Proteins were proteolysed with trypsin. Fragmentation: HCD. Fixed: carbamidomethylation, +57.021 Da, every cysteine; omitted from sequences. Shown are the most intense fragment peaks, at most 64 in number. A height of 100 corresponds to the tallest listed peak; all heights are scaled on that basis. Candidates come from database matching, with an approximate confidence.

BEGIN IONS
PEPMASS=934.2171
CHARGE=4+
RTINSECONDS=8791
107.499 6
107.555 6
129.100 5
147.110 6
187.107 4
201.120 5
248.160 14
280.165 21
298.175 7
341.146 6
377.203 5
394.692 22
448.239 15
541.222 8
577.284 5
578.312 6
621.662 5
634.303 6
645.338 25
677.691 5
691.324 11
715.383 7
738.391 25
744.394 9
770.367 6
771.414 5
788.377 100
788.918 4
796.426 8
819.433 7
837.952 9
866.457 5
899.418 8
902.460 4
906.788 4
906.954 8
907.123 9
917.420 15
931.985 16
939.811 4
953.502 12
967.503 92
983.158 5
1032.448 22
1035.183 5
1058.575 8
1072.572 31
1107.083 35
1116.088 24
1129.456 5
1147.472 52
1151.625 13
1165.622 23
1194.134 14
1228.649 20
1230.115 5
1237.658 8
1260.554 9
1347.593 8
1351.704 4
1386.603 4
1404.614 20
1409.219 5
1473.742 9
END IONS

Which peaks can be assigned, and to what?
y1+ 147.110 | y2+ 248.160 | y3+ 377.203 | y4+ 448.239 | y5+ 577.284 | y6+ 634.303 | y7+ 691.324 | y8+ 788.377 | y8++ 394.692 | y9+ 917.420 | y10+ 1032.448 | y11+ 1147.472 | y12+ 1260.554 | y13+ 1347.593 | y14+ 1404.614 | b15++ 837.952 | b16++ 866.457 | b17++ 931.985 | b17+++ 621.662 | b18++ 967.503 | b18+++ 645.338 | b19+++ 677.691 | b20++ 1072.572 | b20+++ 715.383 | b21++ 1116.088 | b21+++ 744.394 | b22++ 1165.622 | b23++ 1194.134 | b23+++ 796.426 | b24++ 1237.658 | b26++ 1351.704 | b27++ 1409.219 | b27+++ 939.811 | b28++ 1473.742 | y8-H2O+ 770.367 | y11-H2O+ 1129.456 | y14-H2O+ 1386.603 | b21-H2O++ 1107.083 | b24-H2O++ 1228.649 | int(SV) 187.107 | int(PLS-H2O) 280.165 | int(PLS) 298.175 | int(EPGG) 341.146 | int(PGGEAE) 541.222

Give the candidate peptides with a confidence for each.
1. TNLEDVGRRLGQHVVGMAPLSVGSLDDEPGGEAETK: secure

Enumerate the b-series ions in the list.
b15, b16, b17, b18, b19, b20, b21, b22, b23, b24, b26, b27 and b28.

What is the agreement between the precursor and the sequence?
Error in ppm: +0.4 (calculated m/z 934.2167).

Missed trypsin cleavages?
It contains 2, located after R8 and R9.